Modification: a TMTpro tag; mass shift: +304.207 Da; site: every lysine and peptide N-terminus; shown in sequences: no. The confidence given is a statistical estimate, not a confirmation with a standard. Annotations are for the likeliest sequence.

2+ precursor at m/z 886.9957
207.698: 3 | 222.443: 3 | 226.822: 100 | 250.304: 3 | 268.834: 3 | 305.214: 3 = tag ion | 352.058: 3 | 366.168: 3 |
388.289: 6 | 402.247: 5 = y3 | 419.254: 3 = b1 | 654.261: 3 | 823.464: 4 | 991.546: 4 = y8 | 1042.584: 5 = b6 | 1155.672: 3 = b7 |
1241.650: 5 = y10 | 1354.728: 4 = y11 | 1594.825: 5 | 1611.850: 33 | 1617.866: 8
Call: NLSYFLISELNR
Reliability: probable
Alternative assignments: none in contention
Modified residues: only the fixed ones
Chemical formula: C75[13C]7H130N18[15N]2O23
Error: -1.4 ppm
Explained intensity: 16%
Taxon: Bdellovibrio bacteriovorus

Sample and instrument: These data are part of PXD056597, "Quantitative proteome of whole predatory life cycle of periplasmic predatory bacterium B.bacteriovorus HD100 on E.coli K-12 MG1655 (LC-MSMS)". The biological material was derived from Bdellovibrio bacteriovorus HD100. Recorded for this sample: strain: HD100 and K-12 MG1655; material: cell pellet; genotype: wild type; medium: Ca/HEPES buffer. Proteins were cut into peptides with trypsin. Instrument for these spectra: Orbitrap Fusion Lumos.